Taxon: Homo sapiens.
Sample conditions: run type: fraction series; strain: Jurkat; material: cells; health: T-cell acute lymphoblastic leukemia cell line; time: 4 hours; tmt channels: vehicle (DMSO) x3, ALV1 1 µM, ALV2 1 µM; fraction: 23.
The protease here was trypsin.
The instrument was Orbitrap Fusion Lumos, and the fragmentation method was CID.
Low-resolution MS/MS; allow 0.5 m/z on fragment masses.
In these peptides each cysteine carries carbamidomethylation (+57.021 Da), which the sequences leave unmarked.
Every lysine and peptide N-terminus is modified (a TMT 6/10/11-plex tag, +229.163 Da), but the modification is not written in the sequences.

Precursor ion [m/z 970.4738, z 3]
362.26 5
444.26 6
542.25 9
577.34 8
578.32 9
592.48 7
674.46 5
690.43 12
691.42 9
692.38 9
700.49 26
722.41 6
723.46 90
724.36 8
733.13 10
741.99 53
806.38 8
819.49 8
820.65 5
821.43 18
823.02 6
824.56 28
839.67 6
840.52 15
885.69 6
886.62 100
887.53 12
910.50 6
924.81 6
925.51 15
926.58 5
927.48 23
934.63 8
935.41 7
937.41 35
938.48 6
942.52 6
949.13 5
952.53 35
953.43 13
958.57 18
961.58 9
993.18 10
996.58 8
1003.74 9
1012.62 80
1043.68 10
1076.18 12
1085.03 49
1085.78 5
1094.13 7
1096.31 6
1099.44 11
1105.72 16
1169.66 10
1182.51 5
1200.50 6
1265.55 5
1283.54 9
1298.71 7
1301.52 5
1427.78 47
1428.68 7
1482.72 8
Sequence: SLGNVWPGEEEPCNDATTPSYK (high)
Mass error: +1.4 ppm
Neutral mass: 2908.400 Da
Order not shown by the fragments: S1-V5, P7-E9, P12-D15, P19-K22
Peak annotations:
m/z 362.26: y(4)++
m/z 700.49: b(5)
m/z 723.46: y(4)
m/z 724.36: y(4) M+1
m/z 733.13: y(11)-H2O++
m/z 741.99: y(11)++
m/z 806.38: y(12)++
m/z 824.56: y(5)
m/z 886.62: b(6)
m/z 887.53: b(6) M+1
m/z 925.51: y(6)
m/z 993.18: b(16)++
m/z 996.58: y(7)
m/z 1003.74: y(16)-H2O++
m/z 1012.62: y(16)++
m/z 1043.68: b(17)++
m/z 1085.03: b(18)-H2O++
m/z 1094.13: b(18)++
m/z 1105.72: y(17)++
m/z 1169.66: b(9)
m/z 1298.71: b(10)
m/z 1427.78: b(11)
m/z 1428.68: b(11) M+1
m/z 1482.72: y(11)